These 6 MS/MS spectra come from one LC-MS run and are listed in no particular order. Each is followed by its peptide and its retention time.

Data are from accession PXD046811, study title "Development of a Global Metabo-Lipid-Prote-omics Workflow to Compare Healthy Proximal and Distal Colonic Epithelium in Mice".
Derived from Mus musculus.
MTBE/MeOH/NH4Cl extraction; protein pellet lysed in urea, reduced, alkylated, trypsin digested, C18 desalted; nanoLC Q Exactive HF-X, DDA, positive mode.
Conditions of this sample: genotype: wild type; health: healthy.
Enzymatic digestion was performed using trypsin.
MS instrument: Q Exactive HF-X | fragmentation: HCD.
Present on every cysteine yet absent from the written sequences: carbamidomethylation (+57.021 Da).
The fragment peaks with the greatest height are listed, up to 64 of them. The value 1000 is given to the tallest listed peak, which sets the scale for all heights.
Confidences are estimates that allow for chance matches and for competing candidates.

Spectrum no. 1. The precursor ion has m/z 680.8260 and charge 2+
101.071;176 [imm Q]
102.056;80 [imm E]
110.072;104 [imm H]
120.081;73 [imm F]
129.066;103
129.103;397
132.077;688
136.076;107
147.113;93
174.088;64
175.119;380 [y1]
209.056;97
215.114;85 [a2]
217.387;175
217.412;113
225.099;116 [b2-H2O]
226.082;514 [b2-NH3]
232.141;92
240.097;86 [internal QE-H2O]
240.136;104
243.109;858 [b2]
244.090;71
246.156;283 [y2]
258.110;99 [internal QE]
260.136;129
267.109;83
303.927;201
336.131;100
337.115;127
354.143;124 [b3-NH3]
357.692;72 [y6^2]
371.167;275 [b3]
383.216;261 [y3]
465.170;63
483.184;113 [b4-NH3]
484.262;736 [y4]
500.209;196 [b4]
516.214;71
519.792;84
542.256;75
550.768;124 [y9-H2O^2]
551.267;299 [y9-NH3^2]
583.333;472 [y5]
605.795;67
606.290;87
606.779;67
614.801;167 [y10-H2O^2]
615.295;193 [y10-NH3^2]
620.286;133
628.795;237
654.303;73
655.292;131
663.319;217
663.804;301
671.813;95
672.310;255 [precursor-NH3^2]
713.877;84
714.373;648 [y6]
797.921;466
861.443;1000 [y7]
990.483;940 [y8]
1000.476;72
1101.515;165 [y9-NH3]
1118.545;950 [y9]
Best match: NQQEFMVTHAR, 0.99
Elution time: 42.2 minutes

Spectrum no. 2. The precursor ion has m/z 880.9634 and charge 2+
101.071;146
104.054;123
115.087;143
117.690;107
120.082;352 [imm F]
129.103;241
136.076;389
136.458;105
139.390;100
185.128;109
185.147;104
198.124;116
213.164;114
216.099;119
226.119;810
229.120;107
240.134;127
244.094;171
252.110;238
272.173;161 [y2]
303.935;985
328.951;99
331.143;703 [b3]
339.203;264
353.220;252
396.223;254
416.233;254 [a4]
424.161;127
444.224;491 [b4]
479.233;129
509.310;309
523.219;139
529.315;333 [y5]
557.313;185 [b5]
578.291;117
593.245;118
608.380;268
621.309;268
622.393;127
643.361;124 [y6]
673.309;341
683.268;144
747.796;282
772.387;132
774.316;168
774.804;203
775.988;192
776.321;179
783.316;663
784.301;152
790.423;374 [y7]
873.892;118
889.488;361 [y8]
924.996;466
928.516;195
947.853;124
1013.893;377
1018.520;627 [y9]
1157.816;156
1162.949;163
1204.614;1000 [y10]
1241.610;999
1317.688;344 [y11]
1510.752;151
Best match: LGCLIWEVFNGSLPR, 0.99
Elution time: 120.3 minutes

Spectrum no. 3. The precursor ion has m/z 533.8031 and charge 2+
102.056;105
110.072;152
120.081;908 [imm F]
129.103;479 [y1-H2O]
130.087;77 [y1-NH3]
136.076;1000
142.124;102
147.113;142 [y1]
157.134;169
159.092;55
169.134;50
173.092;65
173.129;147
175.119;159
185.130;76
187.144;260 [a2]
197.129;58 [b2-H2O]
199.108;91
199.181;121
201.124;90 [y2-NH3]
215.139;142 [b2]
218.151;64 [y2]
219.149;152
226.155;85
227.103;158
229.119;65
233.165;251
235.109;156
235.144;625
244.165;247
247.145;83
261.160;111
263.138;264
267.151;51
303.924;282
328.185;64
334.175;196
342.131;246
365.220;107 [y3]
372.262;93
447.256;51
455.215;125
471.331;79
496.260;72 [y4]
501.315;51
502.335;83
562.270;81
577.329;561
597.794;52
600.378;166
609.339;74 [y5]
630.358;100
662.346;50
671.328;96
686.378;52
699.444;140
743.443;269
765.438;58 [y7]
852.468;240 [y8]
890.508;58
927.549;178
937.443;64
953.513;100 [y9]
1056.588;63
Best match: LTSGVLMFAK, 0.99
Likely also present: VYALPEDLVEVKPK, charge 3, m/z 533.97; its peaks: y2 (244.165), b2 (263.138), b3 (334.175), y3 (372.262), y4 (471.331), y5 (600.378), y6 (699.444), y8 (927.549)
Elution time: 81.6 minutes

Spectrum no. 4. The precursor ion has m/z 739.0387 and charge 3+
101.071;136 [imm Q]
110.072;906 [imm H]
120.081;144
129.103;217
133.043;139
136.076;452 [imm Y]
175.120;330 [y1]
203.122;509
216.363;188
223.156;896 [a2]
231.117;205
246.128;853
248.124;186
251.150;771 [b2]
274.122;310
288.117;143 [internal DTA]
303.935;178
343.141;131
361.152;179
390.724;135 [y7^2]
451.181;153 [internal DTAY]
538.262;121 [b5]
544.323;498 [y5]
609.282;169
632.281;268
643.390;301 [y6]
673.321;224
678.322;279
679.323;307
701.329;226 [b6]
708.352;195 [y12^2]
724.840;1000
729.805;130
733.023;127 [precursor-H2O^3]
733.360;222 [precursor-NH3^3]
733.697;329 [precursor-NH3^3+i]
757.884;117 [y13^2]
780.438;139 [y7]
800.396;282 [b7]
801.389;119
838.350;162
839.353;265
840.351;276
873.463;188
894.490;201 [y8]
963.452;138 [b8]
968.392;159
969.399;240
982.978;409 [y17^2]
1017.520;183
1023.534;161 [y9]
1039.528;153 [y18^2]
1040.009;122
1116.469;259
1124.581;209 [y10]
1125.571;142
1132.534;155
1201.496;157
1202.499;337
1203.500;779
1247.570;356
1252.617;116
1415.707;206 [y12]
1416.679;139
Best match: HIDTAYVYQTENHVGQAIR, 0.99
Elution time: 68.2 minutes

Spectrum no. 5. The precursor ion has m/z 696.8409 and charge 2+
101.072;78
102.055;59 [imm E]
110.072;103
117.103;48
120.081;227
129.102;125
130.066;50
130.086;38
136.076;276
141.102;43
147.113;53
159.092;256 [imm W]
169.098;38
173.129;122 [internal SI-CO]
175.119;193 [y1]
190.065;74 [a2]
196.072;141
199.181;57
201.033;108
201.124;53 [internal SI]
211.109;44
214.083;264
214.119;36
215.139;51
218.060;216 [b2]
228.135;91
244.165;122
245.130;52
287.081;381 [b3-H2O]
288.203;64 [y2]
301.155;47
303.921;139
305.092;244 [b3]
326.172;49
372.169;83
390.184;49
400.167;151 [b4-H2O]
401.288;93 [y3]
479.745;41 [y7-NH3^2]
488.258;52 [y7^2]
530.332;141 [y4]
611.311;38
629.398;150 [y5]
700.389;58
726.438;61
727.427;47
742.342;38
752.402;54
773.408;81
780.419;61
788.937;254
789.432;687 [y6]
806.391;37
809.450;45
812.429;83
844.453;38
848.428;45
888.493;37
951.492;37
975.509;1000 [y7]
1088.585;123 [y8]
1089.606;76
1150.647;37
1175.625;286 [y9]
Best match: GCSIWCVELIR, 0.99
Elution time: 96.6 minutes

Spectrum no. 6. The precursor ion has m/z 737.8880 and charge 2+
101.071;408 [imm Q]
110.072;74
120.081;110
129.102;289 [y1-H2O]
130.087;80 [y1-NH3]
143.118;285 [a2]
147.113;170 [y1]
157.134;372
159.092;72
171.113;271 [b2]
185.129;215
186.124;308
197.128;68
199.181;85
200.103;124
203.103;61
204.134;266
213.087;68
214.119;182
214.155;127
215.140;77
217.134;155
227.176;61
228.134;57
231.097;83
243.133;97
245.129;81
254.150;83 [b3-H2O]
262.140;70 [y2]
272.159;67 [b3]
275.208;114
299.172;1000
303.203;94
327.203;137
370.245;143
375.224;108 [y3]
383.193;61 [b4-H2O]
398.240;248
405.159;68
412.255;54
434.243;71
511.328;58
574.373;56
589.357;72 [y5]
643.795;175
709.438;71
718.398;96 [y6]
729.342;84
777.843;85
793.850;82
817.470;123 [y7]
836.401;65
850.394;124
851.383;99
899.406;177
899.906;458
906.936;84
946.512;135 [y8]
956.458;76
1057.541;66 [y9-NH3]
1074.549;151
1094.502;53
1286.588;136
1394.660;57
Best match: GLTEQEVETILDK, 0.99
Likely also present: AINVLLEGNPDTHSWEMVGK, charge 3, m/z 737.37; its peaks: b2 (185.129), y2 (204.134), b3 (299.172), y3 (303.203), b4 (398.240), y4 (434.243), b5 (511.328), y7 (836.401), y11 (1286.588)
Elution time: 90.1 minutes